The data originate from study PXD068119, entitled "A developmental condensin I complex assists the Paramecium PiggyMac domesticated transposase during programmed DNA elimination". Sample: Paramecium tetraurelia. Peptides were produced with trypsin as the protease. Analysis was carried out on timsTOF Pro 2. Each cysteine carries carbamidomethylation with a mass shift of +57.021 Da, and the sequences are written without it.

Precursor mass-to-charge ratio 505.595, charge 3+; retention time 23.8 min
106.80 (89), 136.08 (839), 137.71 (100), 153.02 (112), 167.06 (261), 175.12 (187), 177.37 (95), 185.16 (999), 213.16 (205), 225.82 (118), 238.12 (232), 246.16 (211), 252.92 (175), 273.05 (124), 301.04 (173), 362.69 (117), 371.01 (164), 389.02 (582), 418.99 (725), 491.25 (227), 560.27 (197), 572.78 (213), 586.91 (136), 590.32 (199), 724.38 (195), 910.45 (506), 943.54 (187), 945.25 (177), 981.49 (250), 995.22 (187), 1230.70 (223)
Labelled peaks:
ion	m/z
y1	175.12
y2	246.16
y6	724.38
y6^2	362.69
y8	910.45
y9	981.49
y9^2	491.25
y10^2	572.78
b2	213.16
a2	185.16
imm Y	136.08
Peptide call: VIASYAGENHNLAR
Probability: 0.99
Mods: none; Chemical formula: C65H103N21O21; Calculated mass: 1513.7637 Da; Matched intensity: 48%; Bond coverage: 7 of 13